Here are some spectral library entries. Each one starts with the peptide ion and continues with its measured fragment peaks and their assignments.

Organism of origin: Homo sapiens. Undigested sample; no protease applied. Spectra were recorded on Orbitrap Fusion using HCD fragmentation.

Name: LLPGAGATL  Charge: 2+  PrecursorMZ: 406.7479
74.060 15 imm(T)
86.096 100 imm(L/I)
101.071 1 int GA-CO
110.071 1
115.086 2
120.081 4
126.091 1
127.086 5 int PG-CO
129.066 2 int GA
132.102 41 y1
155.081 19 int PG
172.108 6
173.128 3
181.097 1
186.087 3 int GAG
187.144 2
198.124 2
199.181 42 a2
212.103 4 int GAT-H2O
215.139 4 y2-H2O
226.119 14 int PGA
227.175 27 b2
229.130 4
230.114 2 int GAT
233.150 16 y2
238.119 1
255.145 4
257.124 3 int GAGA
261.655 1
275.653 2
283.140 15 int PGAG
284.658 14
286.176 2 y3-H2O
293.664 5
309.156 2
326.182 13
340.162 1
341.200 1
343.198 4 y4-H2O
349.151 4
354.177 17 int PGAGA
393.189 1
397.742 2 precursor-H2O++
409.219 2
410.203 1
411.200 1
414.235 1 y5-H2O
427.230 2
437.214 15
439.266 2
452.287 2 b5
455.225 13 int PGAGAT
467.261 3
471.256 2 y6-H2O
509.308 2 b6
540.315 1
550.299 4
552.351 2 a7
568.309 20 y7-H2O
580.345 8 b7
586.320 44 y7
653.397 2 a8
663.383 5 b8-H2O
681.392 14 b8
Confidence: near certain